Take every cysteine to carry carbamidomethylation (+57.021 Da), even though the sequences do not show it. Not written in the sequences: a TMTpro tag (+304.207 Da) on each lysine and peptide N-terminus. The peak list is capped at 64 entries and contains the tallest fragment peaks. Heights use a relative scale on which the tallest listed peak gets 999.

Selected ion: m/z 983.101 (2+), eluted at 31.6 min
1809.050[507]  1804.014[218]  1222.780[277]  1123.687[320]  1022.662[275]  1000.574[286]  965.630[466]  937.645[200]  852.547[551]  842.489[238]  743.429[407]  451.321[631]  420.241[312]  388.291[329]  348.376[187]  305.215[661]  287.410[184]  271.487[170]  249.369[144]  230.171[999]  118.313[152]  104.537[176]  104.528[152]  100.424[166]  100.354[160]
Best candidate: DKLGTVYEK [secure]
Species: Mus musculus
Assignments:
ion	m/z
intact tag	305.215
b1+	420.241
y1+	451.321
y3+	743.429
y4+	842.489
b2+	852.547
a3+	937.645
b3+	965.630
y6+	1000.574
b4+	1022.662
b5+	1123.687
b6+	1222.780

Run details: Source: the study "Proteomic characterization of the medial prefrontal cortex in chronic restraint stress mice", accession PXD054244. In terms of species, the sample is from Mus musculus. Recorded for this sample: material: medial prefrontal cortex. Proteins were cut into peptides with trypsin. The data come from Orbitrap Fusion Lumos.